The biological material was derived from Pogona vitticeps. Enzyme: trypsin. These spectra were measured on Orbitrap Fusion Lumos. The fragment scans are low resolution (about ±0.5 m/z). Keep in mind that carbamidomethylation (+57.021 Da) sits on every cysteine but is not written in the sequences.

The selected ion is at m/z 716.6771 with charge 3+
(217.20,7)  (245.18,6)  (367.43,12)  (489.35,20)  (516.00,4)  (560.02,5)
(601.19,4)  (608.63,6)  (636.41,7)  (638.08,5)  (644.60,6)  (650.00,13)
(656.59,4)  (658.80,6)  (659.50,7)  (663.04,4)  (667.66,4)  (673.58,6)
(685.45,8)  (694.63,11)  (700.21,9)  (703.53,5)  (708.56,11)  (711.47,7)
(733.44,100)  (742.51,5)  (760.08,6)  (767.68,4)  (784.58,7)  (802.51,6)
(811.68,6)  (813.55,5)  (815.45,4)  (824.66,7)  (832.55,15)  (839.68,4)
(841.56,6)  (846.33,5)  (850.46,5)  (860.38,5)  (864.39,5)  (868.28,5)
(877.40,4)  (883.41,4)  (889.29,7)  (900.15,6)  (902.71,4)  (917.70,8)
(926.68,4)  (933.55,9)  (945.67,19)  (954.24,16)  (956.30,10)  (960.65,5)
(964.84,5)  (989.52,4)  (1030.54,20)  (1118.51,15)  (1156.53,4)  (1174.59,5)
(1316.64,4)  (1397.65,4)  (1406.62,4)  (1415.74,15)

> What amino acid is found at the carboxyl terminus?
The residue is arginine (R).

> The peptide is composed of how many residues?
Number of residues: 18.

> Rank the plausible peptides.
LKEDQKSCEPTVPFPCGR [almost certain, 99%]

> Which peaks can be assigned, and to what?
y6+	733.44
y9+	1030.54
y4+	489.35
y16++	954.24
b9+	1118.51
b12+	1415.74
y7+	832.55
b11-H2O++	650.00
y6++	367.43
b12++	708.56
y8+	933.55
b12-NH3++	700.21
y5+	636.41
y4++	245.18
b9++	560.02
b6+	742.51
y9++	516.00
b11+	1316.64
b8+	989.52
y12+	1406.62
y7-NH3+	815.45

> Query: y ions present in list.
y4, y5, y6, y7, y8, y9, y12 and y16.

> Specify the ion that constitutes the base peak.
The ion y6+ gives the peak at m/z 733.44; it corresponds to the last 6 residues (PFPCGR), charge 1+.